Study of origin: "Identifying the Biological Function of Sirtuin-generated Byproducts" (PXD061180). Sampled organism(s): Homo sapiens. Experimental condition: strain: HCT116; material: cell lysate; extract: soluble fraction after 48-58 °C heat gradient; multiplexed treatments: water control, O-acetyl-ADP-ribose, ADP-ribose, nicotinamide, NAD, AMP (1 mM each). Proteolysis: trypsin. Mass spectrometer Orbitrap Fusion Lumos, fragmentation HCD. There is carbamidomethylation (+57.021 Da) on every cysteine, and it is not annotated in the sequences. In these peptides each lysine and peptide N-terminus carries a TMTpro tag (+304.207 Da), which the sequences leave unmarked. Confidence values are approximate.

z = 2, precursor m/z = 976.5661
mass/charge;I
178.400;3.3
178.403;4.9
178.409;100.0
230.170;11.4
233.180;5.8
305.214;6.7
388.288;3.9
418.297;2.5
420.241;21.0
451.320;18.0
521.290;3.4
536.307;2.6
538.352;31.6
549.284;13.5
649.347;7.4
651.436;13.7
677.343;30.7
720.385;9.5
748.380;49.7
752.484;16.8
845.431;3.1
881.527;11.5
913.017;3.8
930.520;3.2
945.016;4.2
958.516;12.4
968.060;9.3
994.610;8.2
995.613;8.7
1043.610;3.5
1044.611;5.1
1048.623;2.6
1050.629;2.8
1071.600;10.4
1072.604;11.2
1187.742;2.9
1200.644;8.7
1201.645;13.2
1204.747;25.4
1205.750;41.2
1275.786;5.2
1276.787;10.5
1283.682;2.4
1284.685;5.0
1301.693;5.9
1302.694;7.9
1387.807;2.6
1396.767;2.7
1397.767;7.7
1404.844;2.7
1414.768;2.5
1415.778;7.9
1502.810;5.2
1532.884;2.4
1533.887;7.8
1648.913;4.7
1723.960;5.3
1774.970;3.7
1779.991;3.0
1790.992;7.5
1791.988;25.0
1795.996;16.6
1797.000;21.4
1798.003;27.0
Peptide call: DEQAPLLETISK
Estimated confidence: 99%
Calculated mass: 1951.1123 Da; Precursor error: +2.7 ppm; Intensity explained: 48%; Cleavages seen: 11 of 11; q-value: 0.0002; From protein: Glutamate-rich protein 5 (ERICH5, Q6P6B1); Precursor neutral mass: 1951.118 Da
Assigned peaks: b4 = 748.380; y2 = 538.352; b3 = 677.343; y8 = 1204.747; b1 = 420.241; y1 = 451.320; y4 = 752.484; y3 = 651.436; b2 = 549.284; b6 = 958.516; y5 = 881.527; b7 isotope = 1072.604; b7 = 1071.600; a4 = 720.385; y6 isotope = 995.613; b8 = 1200.644; y6 = 994.610; b9 isotope = 1302.694; a3 = 649.347; tag ion = 305.214; b9 = 1301.693; y9 = 1275.786; a7 = 1043.610; a2 = 521.290; a6 = 930.520; b5 = 845.431; b10-H2O = 1396.767; b10 = 1414.768; y11 = 1532.884; b9-H2O = 1283.682